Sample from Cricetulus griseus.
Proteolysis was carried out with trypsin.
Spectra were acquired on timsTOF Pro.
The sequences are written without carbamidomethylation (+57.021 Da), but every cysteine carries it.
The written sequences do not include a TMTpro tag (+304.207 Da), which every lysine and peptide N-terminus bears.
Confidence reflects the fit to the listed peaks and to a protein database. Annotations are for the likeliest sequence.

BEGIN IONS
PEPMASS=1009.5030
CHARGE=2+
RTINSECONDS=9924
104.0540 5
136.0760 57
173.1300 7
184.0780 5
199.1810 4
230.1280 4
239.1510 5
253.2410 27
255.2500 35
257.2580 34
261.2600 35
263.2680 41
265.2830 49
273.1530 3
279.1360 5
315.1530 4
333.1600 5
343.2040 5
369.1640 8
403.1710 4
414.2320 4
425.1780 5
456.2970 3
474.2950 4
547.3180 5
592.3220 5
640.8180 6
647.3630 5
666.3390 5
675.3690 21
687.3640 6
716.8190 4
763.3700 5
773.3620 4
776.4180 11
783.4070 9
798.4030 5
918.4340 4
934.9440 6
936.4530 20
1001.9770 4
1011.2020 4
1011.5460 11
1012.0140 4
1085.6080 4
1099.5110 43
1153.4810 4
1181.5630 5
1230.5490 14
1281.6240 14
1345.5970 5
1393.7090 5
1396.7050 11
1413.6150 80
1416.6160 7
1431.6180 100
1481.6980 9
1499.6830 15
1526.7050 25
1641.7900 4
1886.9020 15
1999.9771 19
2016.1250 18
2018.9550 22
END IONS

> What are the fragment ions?
474.2950 y4, 547.3180 b2 +NQ, 675.3690 b4 +GA, 776.4180 b5 +T, 936.4530 b6 +C, 1099.5110 b7 +Y, 1230.5490 b8 +M, 1431.6180 b10 +NS, 1886.9020 b14, 343.2040 y3-H2O, 918.4340 b6-H2O, 1413.6150 b10-H2O, 1526.7050 b11-H2O, 104.0540 imm. M, 136.0760 imm. Y

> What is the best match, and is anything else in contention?
NQGATCYMNSLLQTL (confidence 99%)

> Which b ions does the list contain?
b2, b4, b5, b6, b7, b8, b10 and b14.